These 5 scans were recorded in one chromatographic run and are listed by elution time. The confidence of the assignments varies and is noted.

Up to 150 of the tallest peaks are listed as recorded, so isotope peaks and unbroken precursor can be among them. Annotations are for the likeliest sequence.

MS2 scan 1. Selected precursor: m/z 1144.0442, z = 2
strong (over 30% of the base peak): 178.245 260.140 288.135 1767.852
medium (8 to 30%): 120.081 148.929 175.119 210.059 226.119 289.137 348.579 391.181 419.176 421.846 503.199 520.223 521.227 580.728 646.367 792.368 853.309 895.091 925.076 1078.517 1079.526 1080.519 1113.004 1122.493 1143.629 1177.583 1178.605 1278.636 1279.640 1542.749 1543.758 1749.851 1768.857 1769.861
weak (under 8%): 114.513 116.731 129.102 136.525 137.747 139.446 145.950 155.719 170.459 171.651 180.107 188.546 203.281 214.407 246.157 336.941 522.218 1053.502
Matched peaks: y(5) 646.367, y(9) 1078.517, y(10) +V 1177.583, y(11) +T 1278.636, y(13) +TY 1542.749, y(15) +PQ 1767.852, b(2) +[+26.0157]-NF 288.135, b(3) +M 419.176, b(4) +T 520.223, y(1)-H2O 129.102, y(15)-H2O 1749.851, b(4)-NH3 503.199, a(2) 260.140, a(3) 391.181, int. PQ 226.119, Imm-F 120.081, b(2) 13C 289.137, b(4) 13C 521.227, y(9) 13C 1079.526, y(11) 13C 1279.640, y(13) 13C 1543.758, y(15) 13C 1768.857, y(15) 13C2 1769.861
Interpretation: [+26.0157]-NFMTPQTYTVTSEDGQWKK
Conf.: 0.35
Other candidates: another sequence or form - 0.65

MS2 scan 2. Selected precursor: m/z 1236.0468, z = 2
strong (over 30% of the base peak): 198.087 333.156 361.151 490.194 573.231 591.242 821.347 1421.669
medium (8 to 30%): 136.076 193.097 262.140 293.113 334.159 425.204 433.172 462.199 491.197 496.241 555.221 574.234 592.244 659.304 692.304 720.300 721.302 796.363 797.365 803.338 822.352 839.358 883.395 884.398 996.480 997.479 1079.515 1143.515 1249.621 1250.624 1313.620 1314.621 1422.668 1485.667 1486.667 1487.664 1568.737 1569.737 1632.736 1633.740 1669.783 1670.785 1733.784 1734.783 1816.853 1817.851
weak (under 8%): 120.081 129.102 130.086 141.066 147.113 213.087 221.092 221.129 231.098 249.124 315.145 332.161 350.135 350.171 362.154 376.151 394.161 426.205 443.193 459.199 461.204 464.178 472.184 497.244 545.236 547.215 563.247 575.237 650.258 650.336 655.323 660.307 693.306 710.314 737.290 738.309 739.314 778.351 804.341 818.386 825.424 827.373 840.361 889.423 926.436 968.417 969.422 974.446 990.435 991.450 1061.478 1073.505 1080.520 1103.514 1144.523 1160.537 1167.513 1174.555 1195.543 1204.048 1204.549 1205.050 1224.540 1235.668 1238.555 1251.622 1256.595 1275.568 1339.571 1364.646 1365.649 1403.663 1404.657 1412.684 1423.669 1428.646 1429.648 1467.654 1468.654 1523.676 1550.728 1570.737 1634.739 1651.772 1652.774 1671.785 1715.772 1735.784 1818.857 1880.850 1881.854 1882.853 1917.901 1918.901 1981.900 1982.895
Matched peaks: y(1) +K 147.113, y(2) +D 262.140, y(3) +Y 425.204, y(4) +A 496.241, y(5) +Y 659.304, y(6) +H 796.363, y(7) +S 883.395, y(8) +L 996.480, y(9) +M[+15.9949] 1143.515, y(10) +L 1256.595, y(11) +G 1313.620, y(12) +D 1428.646, y(13) +G 1485.667, y(14) +F 1632.736, y(15) +T 1733.784, y(16) +F 1880.850, y(17) +T 1981.900, b(2) +[+26.0157]-GG 141.066, b(3) +G 198.087, b(4) +Y 361.151, b(5) +E 490.194, b(6) +T 591.242, b(7) +F 738.309, b(8) +T 839.358, y(1)-H2O 129.102, y(1)-NH3 130.086, y(6)-H2O 778.351, y(9)-CH4SO 1079.515, y(11)-CH4SO 1249.621, y(12)-CH4SO 1364.646, y(13)-CH4SO 1421.669, y(13)-H2O 1467.654, y(14)-CH4SO 1568.737, y(15)-CH4SO 1669.783, y(15)-H2O 1715.772, y(16)-CH4SO 1816.853, y(17)-CH4SO 1917.901, b(5)-H2O 472.184, b(6)-H2O 573.231, b(7)-H2O 720.300, b(8)-H2O 821.347, b(9)-H2O 968.417, b(19)-CH4SO 1982.895, a(4) 333.156, a(5) 462.199, a(6) 563.247, a(7) 710.314, prec-CH4SO++ 1204.048, int. GY-CO 193.097, int. ET-H2O 213.087, int. GY 221.092, int. TF-CO 221.129, int. ET 231.098, int. TF 249.124, int. YE 293.113, int. TFT-H2O 332.161, int. GYE 350.135, int. TFT 350.171, int. YET-H2O 376.151, int. YET 394.161, int. DGLM[+15.9949] 433.172, int. SHYA 459.199, Imm-F 120.081, Imm-Y 136.076, a(4) 13C 334.159, b(4) 13C 362.154, y(3) 13C 426.205, b(5) 13C 491.197, y(4) 13C 497.244, b(6)-H2O 13C 574.234, b(6)-H2O 13C2 575.237, b(6) 13C 592.244, y(5) 13C 660.307, b(7)-H2O 13C 721.302, b(7) 13C 739.314, y(6) 13C 797.365, b(8)-H2O 13C 822.352, b(8) 13C 840.361, y(7) 13C 884.398, b(9)-H2O 13C 969.422, y(8) 13C 997.479, y(9)-CH4SO 13C 1080.520, y(9) 13C 1144.523, prec-CH4SO++ 13C 1204.549, prec-CH4SO++ 13C2 1205.050, y(11)-CH4SO 13C 1250.624, y(11)-CH4SO 13C2 1251.622, y(11) 13C 1314.621, y(12)-CH4SO 13C 1365.649, y(13)-CH4SO 13C 1422.668, y(13)-CH4SO 13C2 1423.669, y(12) 13C 1429.648, y(13)-H2O 13C 1468.654, y(13) 13C 1486.667, y(13) 13C2 1487.664, y(14)-CH4SO 13C 1569.737, y(14)-CH4SO 13C2 1570.737, y(14) 13C 1633.740, y(14) 13C2 1634.739, y(15)-CH4SO 13C 1670.785, y(15)-CH4SO 13C2 1671.785, y(15) 13C 1734.783, y(15) 13C2 1735.784, y(16)-CH4SO 13C 1817.851, y(16)-CH4SO 13C2 1818.857, y(16) 13C 1881.854, y(16) 13C2 1882.853, y(17)-CH4SO 13C 1918.901
Interpretation: [+26.0157]-GGGYETFTFGDGLM[+15.9949]LSHYAYDK
Conf.: 0.90
Cleavages seen: 20 of 21
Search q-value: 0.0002

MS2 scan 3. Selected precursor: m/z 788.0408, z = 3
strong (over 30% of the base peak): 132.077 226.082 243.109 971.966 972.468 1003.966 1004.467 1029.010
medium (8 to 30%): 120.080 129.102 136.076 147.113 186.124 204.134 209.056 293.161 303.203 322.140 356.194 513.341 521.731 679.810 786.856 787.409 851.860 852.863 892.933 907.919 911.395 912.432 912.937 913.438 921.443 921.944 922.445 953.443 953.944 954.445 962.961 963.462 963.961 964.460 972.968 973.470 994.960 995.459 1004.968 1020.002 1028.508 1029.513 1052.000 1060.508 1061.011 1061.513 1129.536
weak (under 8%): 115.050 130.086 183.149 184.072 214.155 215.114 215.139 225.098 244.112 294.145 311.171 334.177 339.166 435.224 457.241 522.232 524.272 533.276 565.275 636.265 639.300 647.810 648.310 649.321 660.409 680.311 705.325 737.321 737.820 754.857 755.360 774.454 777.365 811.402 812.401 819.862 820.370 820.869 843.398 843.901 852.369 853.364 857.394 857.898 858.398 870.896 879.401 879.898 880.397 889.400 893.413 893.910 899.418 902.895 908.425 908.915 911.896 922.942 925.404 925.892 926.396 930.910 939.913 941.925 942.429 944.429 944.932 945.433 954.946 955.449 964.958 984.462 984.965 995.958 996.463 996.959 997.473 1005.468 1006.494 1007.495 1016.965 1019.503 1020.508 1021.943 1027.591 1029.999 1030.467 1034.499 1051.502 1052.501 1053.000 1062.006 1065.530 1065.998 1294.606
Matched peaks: none
Interpretation: unassigned

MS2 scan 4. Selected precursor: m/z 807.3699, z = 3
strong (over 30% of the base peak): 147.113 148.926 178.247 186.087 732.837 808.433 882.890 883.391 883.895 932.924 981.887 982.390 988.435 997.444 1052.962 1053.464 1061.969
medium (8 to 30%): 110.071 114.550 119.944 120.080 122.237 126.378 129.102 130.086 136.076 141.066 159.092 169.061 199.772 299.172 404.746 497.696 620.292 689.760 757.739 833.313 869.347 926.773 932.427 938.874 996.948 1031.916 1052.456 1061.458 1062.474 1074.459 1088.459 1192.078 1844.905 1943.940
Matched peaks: y(1) +K 147.113, y(15)++ 882.890, y(16)++ +V 932.427, y(17)++ +E 996.948, y(18)++ +E 1061.458, b(2) +AN 186.087, b(3) +I 299.172, y(1)-H2O 129.102, y(1)-NH3 130.086, y(17)-NH3++ 988.435, y(18)-H2O++ 1052.456, y(18)-NH3++ 1052.962, b(2)-NH3 169.061, Imm-Y 136.076, Imm-W 159.092, y(15)++ 13C 883.391, y(15)++ 13C2 883.895, y(16)++ 13C 932.924, y(17)++ 13C 997.444, y(18)-NH3++ 13C 1053.464
Interpretation: ANIEEVGAGDMYNPWYNVLVK, carrying a calcium ion in place of two protons (+37.947 Da) at an undetermined site
Conf.: 0.40
Other candidates: another sequence or form - 0.60

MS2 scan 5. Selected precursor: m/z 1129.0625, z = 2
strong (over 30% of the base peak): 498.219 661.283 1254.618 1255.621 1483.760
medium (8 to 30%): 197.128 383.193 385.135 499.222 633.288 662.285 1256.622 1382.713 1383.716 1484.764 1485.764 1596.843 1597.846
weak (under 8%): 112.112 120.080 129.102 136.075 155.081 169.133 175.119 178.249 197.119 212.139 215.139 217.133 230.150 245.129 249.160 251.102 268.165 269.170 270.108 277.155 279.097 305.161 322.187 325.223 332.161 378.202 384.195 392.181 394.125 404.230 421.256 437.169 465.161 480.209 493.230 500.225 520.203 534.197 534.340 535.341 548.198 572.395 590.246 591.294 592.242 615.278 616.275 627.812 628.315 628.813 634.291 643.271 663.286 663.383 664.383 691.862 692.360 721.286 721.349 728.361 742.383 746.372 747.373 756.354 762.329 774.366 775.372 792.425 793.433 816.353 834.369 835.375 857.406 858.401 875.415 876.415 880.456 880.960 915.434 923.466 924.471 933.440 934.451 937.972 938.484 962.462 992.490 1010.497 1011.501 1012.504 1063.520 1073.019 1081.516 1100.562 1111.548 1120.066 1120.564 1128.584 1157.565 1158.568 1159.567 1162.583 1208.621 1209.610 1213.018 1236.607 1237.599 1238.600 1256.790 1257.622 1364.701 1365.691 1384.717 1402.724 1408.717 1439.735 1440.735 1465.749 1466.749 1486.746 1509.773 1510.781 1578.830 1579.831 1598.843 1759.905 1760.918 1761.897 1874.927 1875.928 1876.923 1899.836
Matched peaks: y(1) +R 175.119, y(2) +F 322.187, y(3) +V 421.256, y(4) +L 534.340, y(5) +E 663.383, y(6) +E 792.425, y(7) +M 923.466, y(8) +S 1010.497, y(9) +F 1157.565, y(10) +P 1254.618, y(10)++ 627.812, y(11) +K 1382.713, y(11)++ 691.862, y(12) +T 1483.760, y(12)++ 742.383, y(13) +I 1596.843, y(14) +Y 1759.905, y(14)++ 880.456, y(15) +D 1874.927, y(15)++ 937.972, b(2) +[+26.0157]-IG 197.128, b(3) +A 268.165, b(4) +D 383.193, b(5) +D 498.219, b(6) +Y 661.283, b(7) +I 774.366, b(8) +T 875.415, b(10) +KP 1100.562, y(2)-NH3 305.161, y(3)-NH3 404.230, y(8)-H2O 992.490, y(10)-H2O 1236.607, y(11)-H2O 1364.701, y(11)-NH3 1365.691, y(12)-H2O 1465.749, y(13)-H2O 1578.830, b(5)-H2O 480.209, b(6)-H2O 643.271, b(7)-H2O 756.354, b(8)-H2O 857.406, a(1) 112.112, a(2) 169.133, a(6) 633.288, a(7) 746.372, prec-H2O++ 1120.066, int. TK-H2O 212.139, int. IT 215.139, int. PF-CO 217.133, int. TK 230.150, int. PF 245.129, int. YI-CO 249.160, int. DY-CO 251.102, int. YI 277.155, int. DY 279.097, int. PFS 332.161, int. YIT 378.202, int. DYI 392.181, int. DDY 394.125, int. ADDY 465.161, int. DYIT 493.230, int. PFSME 592.242, int. PFSMEE 721.286, Imm-F 120.080, Imm-Y 136.075, b(3) 13C 269.170, b(4) 13C 384.195, b(5) 13C 499.222, b(5) 13C2 500.225, y(4) 13C 535.341, y(10)++ 13C 628.315, y(10)++ 13C2 628.813, a(6) 13C 634.291, b(6) 13C 662.285, b(6) 13C2 663.286, y(5) 13C 664.383, y(11)++ 13C 692.360, a(7) 13C 747.373, b(7) 13C 775.372, y(6) 13C 793.433, b(8) 13C 876.415, y(14)++ 13C 880.960, y(7) 13C 924.471, y(8) 13C 1011.501, y(8) 13C2 1012.504, prec-H2O++ 13C 1120.564, y(9) 13C 1158.568, y(9) 13C2 1159.567, y(10) 13C 1255.621, y(10) 13C2 1256.622, y(10) 13C3 1257.622, y(11) 13C 1383.716, y(11) 13C2 1384.717, y(12)-H2O 13C 1466.749, y(12) 13C 1484.764, y(12) 13C2 1485.764, y(13)-H2O 13C 1579.831, y(13) 13C 1597.846, y(13) 13C2 1598.843, y(14) 13C 1760.918, y(15) 13C 1875.928, y(15) 13C2 1876.923
Interpretation: [+26.0157]-IGADDYITKPFSMEELVFR
Conf.: 0.90
Cleavages seen: 17 of 18
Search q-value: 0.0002

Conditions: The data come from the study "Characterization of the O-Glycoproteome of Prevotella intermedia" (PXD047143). Sample origin: Prevotella intermedia ATCC 25611 = DSM 20706. Conditions of this sample: strain: ATCC 25611. Enzyme: trypsin. Spectrometer: Orbitrap Fusion Lumos.